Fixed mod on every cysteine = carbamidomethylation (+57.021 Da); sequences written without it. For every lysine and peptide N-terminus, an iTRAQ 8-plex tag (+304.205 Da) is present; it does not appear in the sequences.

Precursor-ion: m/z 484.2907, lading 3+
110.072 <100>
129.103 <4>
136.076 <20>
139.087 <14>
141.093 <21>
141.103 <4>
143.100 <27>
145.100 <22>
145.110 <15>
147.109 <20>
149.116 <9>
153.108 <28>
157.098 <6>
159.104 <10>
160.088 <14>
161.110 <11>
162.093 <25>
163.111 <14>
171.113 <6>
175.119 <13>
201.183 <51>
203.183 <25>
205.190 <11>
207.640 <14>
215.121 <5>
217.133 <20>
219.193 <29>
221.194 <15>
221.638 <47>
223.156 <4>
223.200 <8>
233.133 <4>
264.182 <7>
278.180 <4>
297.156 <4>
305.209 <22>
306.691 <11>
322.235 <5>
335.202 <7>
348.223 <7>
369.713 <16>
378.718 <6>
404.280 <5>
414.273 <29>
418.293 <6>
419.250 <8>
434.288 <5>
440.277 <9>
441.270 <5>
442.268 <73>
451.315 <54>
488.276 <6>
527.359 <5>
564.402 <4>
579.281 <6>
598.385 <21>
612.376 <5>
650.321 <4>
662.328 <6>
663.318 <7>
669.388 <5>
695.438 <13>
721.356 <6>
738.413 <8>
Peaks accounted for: 451.315 is y1+; 598.385 is y2+; 695.438 is y3+; 348.223 is y3++; 442.268 is b1+; 221.638 is b1++; 278.180 is b2++; 612.376 is b3+; 306.691 is b3++; 669.388 is b4+; 335.202 is b4++; 378.718 is b5++; 434.288 is y1-NH3+; 738.413 is b5-H2O+; 369.713 is b5-H2O++; 414.273 is a1+; 527.359 is a2+; 171.113 is internal IG; 110.072 is imm H; 305.209 is cleaved tag
Top candidate: HIGGSPFK
Assignment confidence: 0.99
Theoretical neutral mass: 1449.8554 Da | Precursor error: -3.5 ppm | Cleavages seen: 7 of 7 | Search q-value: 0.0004 | Protein: Filamin-A (FLNA, P21333) | Species: Homo sapiens | Precursor neutral mass: 1449.850 Da | Peptide ends: one end was not made by the enzyme | Residues whose order the peaks leave open: none

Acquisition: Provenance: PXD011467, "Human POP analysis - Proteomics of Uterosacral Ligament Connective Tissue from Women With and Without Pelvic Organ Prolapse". Material from Homo sapiens was analysed. Sample conditions: material: uterosacral ligament connective tissue. Cleavage enzyme: trypsin. Acquired on Q Exactive.